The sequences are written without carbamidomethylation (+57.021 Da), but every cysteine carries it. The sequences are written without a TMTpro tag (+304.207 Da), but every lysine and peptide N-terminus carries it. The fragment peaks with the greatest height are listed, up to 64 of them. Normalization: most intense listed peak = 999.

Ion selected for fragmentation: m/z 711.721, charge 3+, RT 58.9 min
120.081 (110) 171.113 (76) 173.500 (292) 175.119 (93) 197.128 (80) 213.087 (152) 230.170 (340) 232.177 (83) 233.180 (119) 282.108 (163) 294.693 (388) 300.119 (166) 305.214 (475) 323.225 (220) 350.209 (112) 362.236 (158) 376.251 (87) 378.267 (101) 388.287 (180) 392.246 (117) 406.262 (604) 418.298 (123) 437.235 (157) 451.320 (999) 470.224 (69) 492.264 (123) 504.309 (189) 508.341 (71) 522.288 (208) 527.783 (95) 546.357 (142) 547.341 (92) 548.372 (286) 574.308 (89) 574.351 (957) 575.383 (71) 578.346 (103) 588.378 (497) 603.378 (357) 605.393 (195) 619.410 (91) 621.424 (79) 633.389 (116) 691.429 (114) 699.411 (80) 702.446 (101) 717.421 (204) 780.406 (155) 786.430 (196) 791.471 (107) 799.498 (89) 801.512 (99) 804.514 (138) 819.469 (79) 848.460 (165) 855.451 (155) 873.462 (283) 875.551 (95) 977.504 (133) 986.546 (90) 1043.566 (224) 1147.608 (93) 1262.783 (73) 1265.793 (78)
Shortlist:
  TPAPDSLGLEMEHK - 0.99
Formula: C81[13C]14H155N19[15N]4O29S; Calculated mass: 2132.1433 Da; Protein: Protein prenyltransferase alpha subunit repeat containing 1 (Ptar1, D3ZWG9); Location: 466-479; Precursor neutral mass: 2132.141 Da; Order taken from the database: P2-A3, P4-D5
Fragment annotation: int LG 171.11 | int PD 213.09 | int PDS-H2O 282.11 | y2++ 294.69 | int PDS 300.12 | intact tag 305.21 | y3-H2O++ 350.21 | a1+ 378.27 | b1+ 406.26 | y1+ 451.32 | int PDSLG 470.22 | a3+ 546.36 | y7++ 574.31 | b3+ 574.35 | y2+ 588.38 | y3-H2O+ 699.41 | y3+ 717.42 | y11++ 780.41 | b5+ 786.43 | y4+ 848.46 | b6-H2O+ 855.45 | b6+ 873.46 | y5+ 977.50 | b7+ 986.55 | b8+ 1043.57 | y7+ 1147.61

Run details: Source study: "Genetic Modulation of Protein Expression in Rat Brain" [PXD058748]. Sample species: Rattus norvegicus. Conditions of this sample: material: whole brain. Digestion: trypsin. Instrument: Orbitrap Fusion (fragmentation by HCD).